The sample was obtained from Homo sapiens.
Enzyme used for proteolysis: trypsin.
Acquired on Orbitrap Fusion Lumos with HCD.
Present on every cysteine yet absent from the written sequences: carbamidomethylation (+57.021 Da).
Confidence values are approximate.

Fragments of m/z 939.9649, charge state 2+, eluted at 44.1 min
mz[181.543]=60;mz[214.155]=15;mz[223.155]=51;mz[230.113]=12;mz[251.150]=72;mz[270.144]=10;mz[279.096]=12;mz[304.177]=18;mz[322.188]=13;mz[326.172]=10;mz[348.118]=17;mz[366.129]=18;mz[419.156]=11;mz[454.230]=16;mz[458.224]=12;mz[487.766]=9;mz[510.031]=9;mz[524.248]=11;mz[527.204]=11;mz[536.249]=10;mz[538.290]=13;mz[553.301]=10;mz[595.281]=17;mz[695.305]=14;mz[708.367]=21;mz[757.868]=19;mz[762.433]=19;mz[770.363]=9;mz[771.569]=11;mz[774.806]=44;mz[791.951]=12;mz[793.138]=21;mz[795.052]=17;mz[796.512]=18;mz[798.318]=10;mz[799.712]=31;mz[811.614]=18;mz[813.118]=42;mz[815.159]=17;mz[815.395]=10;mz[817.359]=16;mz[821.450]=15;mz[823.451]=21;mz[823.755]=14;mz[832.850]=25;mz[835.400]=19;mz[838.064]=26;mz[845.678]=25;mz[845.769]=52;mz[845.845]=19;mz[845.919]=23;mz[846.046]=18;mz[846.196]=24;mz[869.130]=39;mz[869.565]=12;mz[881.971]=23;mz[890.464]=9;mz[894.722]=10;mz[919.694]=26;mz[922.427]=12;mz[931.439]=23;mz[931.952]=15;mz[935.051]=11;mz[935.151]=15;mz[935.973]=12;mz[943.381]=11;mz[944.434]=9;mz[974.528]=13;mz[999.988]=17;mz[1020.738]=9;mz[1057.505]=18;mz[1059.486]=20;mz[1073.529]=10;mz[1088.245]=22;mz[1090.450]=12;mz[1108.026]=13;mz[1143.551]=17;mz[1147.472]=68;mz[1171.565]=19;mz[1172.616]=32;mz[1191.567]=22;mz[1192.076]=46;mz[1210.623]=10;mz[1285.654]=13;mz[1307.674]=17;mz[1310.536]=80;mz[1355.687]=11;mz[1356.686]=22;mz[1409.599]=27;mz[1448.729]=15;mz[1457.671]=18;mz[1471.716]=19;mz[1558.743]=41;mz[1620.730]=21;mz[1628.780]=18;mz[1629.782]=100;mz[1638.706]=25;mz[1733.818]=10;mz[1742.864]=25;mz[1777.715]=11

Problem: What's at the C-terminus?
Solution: K = lysine.

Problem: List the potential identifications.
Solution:
1. HLASDAIINENYDYLK: secure

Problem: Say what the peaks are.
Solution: [(538.290, "y(4)"), (815.395, "y(6)"), (944.434, "y(7)"), (1171.565, "y(9)"), (1355.687, "y(11)"), (1628.780, "y(14)"), (251.150, "b(2)"), (322.188, "b(3)"), (524.248, "b(5)"), (595.281, "b(6)"), (708.367, "b(7)"), (821.450, "b(8)"), (770.363, "y(13)-H2O^2"), (304.177, "b(3)-H2O"), (223.155, "a(2)")]

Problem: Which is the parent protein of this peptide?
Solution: Nuclear pore complex protein Nup98-Nup96 (NUP98, P52948), residues 1653 to 1668.

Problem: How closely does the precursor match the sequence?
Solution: theoretical_mz=939.9652; error=-0.4 ppm.